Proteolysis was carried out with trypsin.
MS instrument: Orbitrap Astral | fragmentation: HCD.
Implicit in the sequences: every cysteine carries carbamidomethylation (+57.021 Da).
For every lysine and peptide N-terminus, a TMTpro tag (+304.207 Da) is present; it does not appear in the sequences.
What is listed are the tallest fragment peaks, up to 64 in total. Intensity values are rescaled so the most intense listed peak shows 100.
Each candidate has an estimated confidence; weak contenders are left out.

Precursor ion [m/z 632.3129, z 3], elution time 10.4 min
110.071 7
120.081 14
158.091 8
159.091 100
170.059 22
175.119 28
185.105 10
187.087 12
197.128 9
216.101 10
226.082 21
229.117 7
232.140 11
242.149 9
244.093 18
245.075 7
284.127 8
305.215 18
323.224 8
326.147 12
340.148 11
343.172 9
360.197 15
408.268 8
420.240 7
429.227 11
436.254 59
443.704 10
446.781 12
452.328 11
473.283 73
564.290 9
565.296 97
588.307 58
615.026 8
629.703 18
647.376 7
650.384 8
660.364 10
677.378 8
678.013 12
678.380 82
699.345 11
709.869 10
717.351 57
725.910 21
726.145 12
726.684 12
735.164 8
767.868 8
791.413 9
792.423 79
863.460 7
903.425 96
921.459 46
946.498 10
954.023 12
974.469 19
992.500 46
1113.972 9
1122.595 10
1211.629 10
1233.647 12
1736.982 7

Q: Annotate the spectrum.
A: 175.12 [y1]; 232.14 [y2]; 360.20 [y3]; 473.28 [y4]; 588.31 [y5]; 717.35 [y6]; 903.43 [y7]; 974.47 [y8]; 436.25 [b1]; 565.30 [b2]; 678.38 [b3]; 792.42 [b4]; 921.46 [b5]; 992.50 [b6]; 158.09 [y1-NH3]; 343.17 [y3-NH3]; 699.35 [y6-H2O]; 443.70 [y7-NH3 2+]; 660.36 [b3-H2O]; 650.38 [a3]; 226.08 [internal-NE-H2O]; 229.12 [internal-DL]; 242.15 [internal-LQ]; 244.09 [internal-NE]; 245.08 [internal-ED]; 159.09 [immonium W]; 305.22 [tag ion]

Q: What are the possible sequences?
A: MELNEAWEDLQGR
Estimated probability: 99%